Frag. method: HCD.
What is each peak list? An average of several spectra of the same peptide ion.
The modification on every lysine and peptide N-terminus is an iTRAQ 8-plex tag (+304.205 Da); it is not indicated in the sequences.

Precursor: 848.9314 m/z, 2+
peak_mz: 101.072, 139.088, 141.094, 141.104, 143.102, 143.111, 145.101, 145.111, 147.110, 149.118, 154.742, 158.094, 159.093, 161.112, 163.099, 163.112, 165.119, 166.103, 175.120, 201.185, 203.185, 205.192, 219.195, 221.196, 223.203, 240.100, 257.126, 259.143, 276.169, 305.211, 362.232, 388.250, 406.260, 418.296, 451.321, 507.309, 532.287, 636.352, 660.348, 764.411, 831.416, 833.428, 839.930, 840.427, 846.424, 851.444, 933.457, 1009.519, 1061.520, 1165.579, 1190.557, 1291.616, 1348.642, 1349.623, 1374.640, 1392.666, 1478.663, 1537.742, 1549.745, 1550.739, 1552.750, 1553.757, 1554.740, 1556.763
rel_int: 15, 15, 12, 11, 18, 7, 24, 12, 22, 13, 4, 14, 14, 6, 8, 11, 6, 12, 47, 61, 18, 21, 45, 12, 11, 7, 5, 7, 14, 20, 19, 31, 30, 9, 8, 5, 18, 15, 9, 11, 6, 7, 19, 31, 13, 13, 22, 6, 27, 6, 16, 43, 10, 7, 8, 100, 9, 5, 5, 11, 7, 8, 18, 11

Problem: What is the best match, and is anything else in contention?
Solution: TTEQSWQQQTR - 99%

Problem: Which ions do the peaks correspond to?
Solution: 101.072 = Q immonium; 158.094 = y_1-NH3; 159.093 = W immonium; 175.120 = y_1; 259.143 = y_2-NH3; 276.169 = y_2; 305.211 = cleaved tag; 406.260 = b_1; 507.309 = b_2; 532.287 = y_4; 636.352 = b_3; 660.348 = y_5; 764.411 = b_4; 833.428 = b_5-H2O; 839.930 = prec-H2O++; 840.427 = prec-NH3++; 846.424 = y_6; 851.444 = b_5; 933.457 = y_7; 1061.520 = y_8; 1165.579 = b_7; 1190.557 = y_9; 1291.616 = y_10

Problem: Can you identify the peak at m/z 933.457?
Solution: m/z 933.457: y_7, the last 7 residues (SWQQQTR), charge 1+.

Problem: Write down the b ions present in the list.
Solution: b1, b2, b3, b4, b5 and b7.

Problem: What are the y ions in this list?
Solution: y1, y2, y4, y5, y6, y7, y8, y9 and y10.

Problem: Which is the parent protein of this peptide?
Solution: Cell division protein FtsN (ftsN, P29131), residues 174 to 184.